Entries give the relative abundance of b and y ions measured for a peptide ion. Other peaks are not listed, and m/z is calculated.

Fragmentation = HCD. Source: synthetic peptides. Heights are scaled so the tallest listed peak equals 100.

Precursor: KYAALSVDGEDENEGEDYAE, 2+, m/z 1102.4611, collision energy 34
  mz 148.060 intens 39 (y1+)
  mz 219.098 intens 73 (y2+)
  mz 292.166 intens 17 (b2+)
  mz 363.203 intens 34 (b3+)
  mz 382.161 intens 17 (y3+)
  mz 434.240 intens 40 (b4+)
  mz 547.324 intens 100 (b5+)
  mz 634.356 intens 29 (b6+)
  mz 639.796 intens 4 (b12++)
  mz 733.424 intens 49 (b7+)
  mz 761.339 intens 10 (b14++)
  mz 848.451 intens 57 (b8+)
  mz 905.473 intens 9 (b9+)
  mz 1034.515 intens 30 (b10+)
  mz 1149.542 intens 27 (b11+)
  mz 1278.585 intens 22 (b12+)
  mz 1392.628 intens 8 (b13+)

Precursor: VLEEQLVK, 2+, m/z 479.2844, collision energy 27
  mz 147.113 intens 5 (y1+)
  mz 213.160 intens 26 (b2+)
  mz 246.181 intens 3 (y2+)
  mz 342.202 intens 2 (b3+)
  mz 359.265 intens 2 (y3+)
  mz 373.208 intens 1 (y6++)
  mz 429.750 intens 8 (y7++)
  mz 471.245 intens 1 (b4+)
  mz 487.324 intens 4 (y4+)
  mz 599.304 intens 4 (b5+)
  mz 616.366 intens 14 (y5+)
  mz 712.388 intens 2 (b6+)
  mz 745.409 intens 100 (y6+)
  mz 811.456 intens 1 (b7+)
  mz 858.493 intens 33 (y7+)

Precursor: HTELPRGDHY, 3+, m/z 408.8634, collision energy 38
  mz 182.081 intens 100 (y1+)
  mz 239.114 intens 75 (b2+)
  mz 319.140 intens 33 (y2+)
  mz 368.156 intens 29 (b3+)
  mz 372.675 intens 12 (y6++)
  mz 429.217 intens 9 (y7++)
  mz 453.725 intens 69 (b8++)
  mz 481.241 intens 22 (b4+)
  mz 491.188 intens 18 (y4+)
  mz 493.738 intens 5 (y8++)
  mz 544.262 intens 9 (y9++)
  mz 744.342 intens 79 (y6+)
  mz 857.426 intens 32 (y7+)
  mz 906.443 intens 37 (b8+)
  mz 986.469 intens 6 (y8+)

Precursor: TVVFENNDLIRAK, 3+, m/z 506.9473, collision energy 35
  mz 147.113 intens 52 (y1+)
  mz 201.123 intens 100 (b2+)
  mz 218.150 intens 15 (y2+)
  mz 300.192 intens 8 (b3+)
  mz 374.251 intens 29 (y3+)
  mz 472.270 intens 22 (y8++)
  mz 487.335 intens 22 (y4+)
  mz 536.791 intens 29 (y9++)
  mz 600.419 intens 23 (y5+)
  mz 610.325 intens 85 (y10++)
  mz 651.346 intens 13 (b11++)
  mz 659.859 intens 64 (y11++)
  mz 715.446 intens 15 (y6+)
  mz 829.489 intens 23 (y7+)
  mz 943.532 intens 36 (y8+)
  mz 1072.575 intens 33 (y9+)
  mz 1219.643 intens 8 (y10+)

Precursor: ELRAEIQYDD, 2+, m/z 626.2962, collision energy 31
  mz 134.045 intens 12 (y1+)
  mz 243.134 intens 2 (b2+)
  mz 249.072 intens 45 (y2+)
  mz 300.161 intens 1 (b5++)
  mz 356.703 intens 2 (b6++)
  mz 399.235 intens 6 (b3+)
  mz 412.135 intens 15 (y3+)
  mz 420.732 intens 4 (b7++)
  mz 470.272 intens 4 (b4+)
  mz 502.264 intens 2 (b8++)
  mz 540.194 intens 2 (y4+)
  mz 599.315 intens 46 (b5+)
  mz 653.278 intens 1 (y5+)
  mz 712.399 intens 49 (b6+)
  mz 840.457 intens 100 (b7+)
  mz 1003.521 intens 21 (b8+)
  mz 1118.548 intens 4 (b9+)

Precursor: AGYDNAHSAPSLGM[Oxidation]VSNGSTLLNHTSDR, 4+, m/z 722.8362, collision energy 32
  mz 129.066 intens 9 (b2+)
  mz 175.119 intens 32 (y1+)
  mz 290.146 intens 6 (y2+)
  mz 292.129 intens 6 (b3+)
  mz 308.146 intens 6 (y5++)
  mz 365.167 intens 6 (y6++)
  mz 377.178 intens 18 (y3+)
  mz 407.156 intens 5 (b4+)
  mz 421.709 intens 6 (y7++)
  mz 478.226 intens 30 (y4+)
  mz 528.775 intens 10 (y9++)
  mz 536.228 intens 13 (b11++)
  mz 572.291 intens 13 (y10++)
  mz 600.802 intens 31 (y11++)
  mz 615.284 intens 35 (y5+)
  mz 621.281 intens 27 (b13++)
  mz 657.823 intens 25 (y12++)
  mz 667.993 intens 6 (y19+++)
  mz 694.799 intens 10 (b14++)
  mz 701.339 intens 100 (y13++)
  mz 729.327 intens 72 (y6+)
  mz 750.874 intens 31 (y14++)
  mz 816.327 intens 17 (b8+)
  mz 824.391 intens 8 (y15++)
  mz 842.411 intens 47 (y7+)
  mz 852.902 intens 15 (y16++)
  mz 887.364 intens 46 (b9+)
  mz 955.496 intens 23 (y8+)
  mz 1001.487 intens 8 (y19++)
  mz 1056.543 intens 20 (y9+)
  mz 1071.449 intens 20 (b11+)
  mz 1143.575 intens 10 (y10+)
  mz 1184.533 intens 11 (b12+)
  mz 1200.597 intens 15 (y11+)
  mz 1241.555 intens 18 (b13+)
  mz 1314.640 intens 7 (y12+)
  mz 1388.590 intens 5 (b14+)
  mz 1401.672 intens 9 (y13+)

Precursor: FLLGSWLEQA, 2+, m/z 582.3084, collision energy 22
  mz 218.114 intens 100 (y2+)
  mz 261.160 intens 72 (b2+)
  mz 347.156 intens 46 (y3+)
  mz 374.244 intens 30 (b3+)
  mz 431.265 intens 13 (b4+)
  mz 460.240 intens 14 (y4+)
  mz 518.297 intens 27 (b5+)
  mz 646.320 intens 19 (y5+)
  mz 704.377 intens 76 (b6+)
  mz 817.461 intens 85 (b7+)
  mz 903.457 intens 51 (y8+)
  mz 946.503 intens 82 (b8+)
  mz 1074.562 intens 19 (b9+)

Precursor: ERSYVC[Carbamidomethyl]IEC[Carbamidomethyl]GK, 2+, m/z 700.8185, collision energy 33
  mz 147.113 intens 24 (y1+)
  mz 204.134 intens 56 (y2+)
  mz 286.151 intens 9 (b2+)
  mz 318.161 intens 1 (b5++)
  mz 364.165 intens 100 (y3+)
  mz 373.183 intens 5 (b3+)
  mz 398.176 intens 11 (b6++)
  mz 454.718 intens 3 (b7++)
  mz 493.208 intens 36 (y4+)
  mz 536.246 intens 7 (b4+)
  mz 606.292 intens 12 (y5+)
  mz 635.315 intens 34 (b5+)
  mz 636.297 intens 47 (y10++)
  mz 766.322 intens 28 (y6+)
  mz 795.345 intens 37 (b6+)
  mz 865.391 intens 8 (y7+)
  mz 908.429 intens 36 (b7+)
  mz 1028.454 intens 4 (y8+)
  mz 1037.472 intens 77 (b8+)
  mz 1115.486 intens 10 (y9+)
  mz 1197.503 intens 17 (b9+)
  mz 1254.524 intens 19 (b10+)